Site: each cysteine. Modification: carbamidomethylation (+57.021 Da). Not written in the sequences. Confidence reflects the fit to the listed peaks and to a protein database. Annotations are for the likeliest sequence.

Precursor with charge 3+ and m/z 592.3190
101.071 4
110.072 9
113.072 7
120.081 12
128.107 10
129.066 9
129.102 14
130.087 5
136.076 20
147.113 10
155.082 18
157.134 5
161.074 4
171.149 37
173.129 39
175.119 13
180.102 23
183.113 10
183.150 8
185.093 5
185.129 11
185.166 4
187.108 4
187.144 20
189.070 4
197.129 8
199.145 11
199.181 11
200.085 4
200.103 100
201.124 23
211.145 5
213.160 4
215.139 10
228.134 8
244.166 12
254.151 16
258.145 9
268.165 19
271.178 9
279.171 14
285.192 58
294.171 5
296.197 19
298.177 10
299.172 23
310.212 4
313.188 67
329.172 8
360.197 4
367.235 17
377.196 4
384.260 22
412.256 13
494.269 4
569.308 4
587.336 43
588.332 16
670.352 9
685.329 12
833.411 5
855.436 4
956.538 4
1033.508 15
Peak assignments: imm H at 110.072; y1-H2O at 129.102; y1-NH3 at 130.087; imm Y at 136.076; y1 at 147.113; a2 at 173.129; b2-H2O at 183.113; b2 at 201.124; b3-H2O at 296.197; y5 at 569.308; y6 at 670.352; y7 at 833.411; y9 at 1033.508
Match: VTILTTLAEYTAHDVK
Confidence: 0.90
Mods: none | Chemical formula: C80H131N19O26 | Calculated monoisotopic mass: 1773.9513 Da | Mass error: -9.1 ppm | Cleavages seen: 6 of 15 | Protein match: AP complex subunit beta (NCU09721, Q7S2Q5) | Residues: 224-239 | Organism: Neurospora crassa | Observed mass: 1773.935 Da | Residues the ladder does not order: V1-T2, I3-L7, A8-E9, A12-V15

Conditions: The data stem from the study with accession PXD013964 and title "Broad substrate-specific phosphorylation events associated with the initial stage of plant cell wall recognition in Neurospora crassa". Sample species: Neurospora crassa. Recorded for this sample: strain: FGSC 2489; genotype: wild type; medium: Vogel's salts, pre-grown on 2% sucrose; treatment: D-galacturonic acid + L-rhamnose; dose: 1 mM each; time: 2 minute. The digest was prepared with trypsin. Instrument | Q Exactive.